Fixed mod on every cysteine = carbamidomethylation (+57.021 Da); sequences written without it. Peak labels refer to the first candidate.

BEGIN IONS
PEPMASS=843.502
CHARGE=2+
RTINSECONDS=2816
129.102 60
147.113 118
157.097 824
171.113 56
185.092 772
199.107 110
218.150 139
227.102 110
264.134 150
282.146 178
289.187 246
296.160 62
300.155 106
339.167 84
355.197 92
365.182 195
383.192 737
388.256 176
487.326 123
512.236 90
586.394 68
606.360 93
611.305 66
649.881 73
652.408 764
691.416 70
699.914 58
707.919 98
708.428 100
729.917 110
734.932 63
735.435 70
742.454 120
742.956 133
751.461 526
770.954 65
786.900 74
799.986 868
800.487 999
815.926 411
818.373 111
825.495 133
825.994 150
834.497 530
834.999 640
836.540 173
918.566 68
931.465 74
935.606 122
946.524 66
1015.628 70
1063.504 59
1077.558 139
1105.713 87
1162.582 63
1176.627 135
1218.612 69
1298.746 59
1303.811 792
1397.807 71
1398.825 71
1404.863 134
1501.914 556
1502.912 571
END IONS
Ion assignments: 129.102 -> y1-18; 147.113 -> y1; 157.097 -> a2; 171.113 -> GL internal; 185.092 -> b2; 199.107 -> PT internal; 218.150 -> y2; 264.134 -> b3-18; 282.146 -> b3; 289.187 -> y3; 296.160 -> PPT internal; 300.155 -> TPT internal; 355.197 -> a4; 365.182 -> b4-18; 383.192 -> b4; 388.256 -> y4; 487.326 -> y5; 586.394 -> y6; 649.881 -> b13^2+; 652.408 -> y13^2+; 734.932 -> b15^2+; 735.435 -> b15^2+ isotope; 742.454 -> y15-18^2+; 742.956 -> y15-17^2+; 751.461 -> y15^2+; 799.986 -> y16^2+; 800.487 -> y16^2+ isotope; 834.497 -> parent-18^2+; 834.999 -> parent-17^2+; 836.540 -> y8; 935.606 -> y9; 1105.713 -> y11; 1298.746 -> b13; 1303.811 -> y13; 1397.807 -> b14; 1404.863 -> y14; 1501.914 -> y15; 1502.912 -> y15 isotope
Sequence: SPPTPTGLVHLVVVAAK - very strong
PTMs: none | Elemental formula: C78H132N20O21 | Order not shown by the fragments: P5-T6, G7-L8, H10-L11

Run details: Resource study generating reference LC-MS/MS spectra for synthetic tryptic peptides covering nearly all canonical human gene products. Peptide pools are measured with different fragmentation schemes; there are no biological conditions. Experimental condition: run type: standard. MS/MS fragmentation: HCD. Sample: chemically synthesised peptides.